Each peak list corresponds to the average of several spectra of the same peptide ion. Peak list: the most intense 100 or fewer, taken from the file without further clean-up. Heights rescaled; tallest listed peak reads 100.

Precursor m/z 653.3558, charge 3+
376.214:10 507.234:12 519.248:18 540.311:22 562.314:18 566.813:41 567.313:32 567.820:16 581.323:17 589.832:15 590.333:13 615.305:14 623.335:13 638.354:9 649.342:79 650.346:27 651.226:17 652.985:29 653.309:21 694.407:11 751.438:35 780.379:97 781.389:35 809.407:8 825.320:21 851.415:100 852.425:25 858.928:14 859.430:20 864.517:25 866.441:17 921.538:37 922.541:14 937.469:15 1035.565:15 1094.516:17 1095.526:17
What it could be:
1) LKPGNAGLLGWAMSSVTQK [firm]
Formula: C87H144N24O25S
Matched intensity: 66%
Stretches of unproven order: L1-K2, P3-G7, S15-V16, T17-K19
Fragment assignments:
| m/z | ion |
|---|---|
| 376.21 | y3 |
| 519.25 | y9++ |
| 562.31 | y5 |
| 589.83 | b12++ |
| 590.33 | b12++ isotope |
| 638.35 | b7 |
| 649.34 | y6 |
| 650.35 | y6 isotope |
| 751.44 | b8 |
| 780.38 | y7 |
| 781.39 | y7 isotope |
| 851.42 | y8 |
| 852.43 | y8 isotope |
| 858.93 | y17++ |
| 859.43 | y17++ isotope |
| 864.52 | b9 |
| 921.54 | b10 |
| 922.54 | b10 isotope |
| 1094.52 | y10 |
| 1095.53 | y10 isotope |

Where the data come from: Species sampled: Zea mays. Fragmentation method: CID.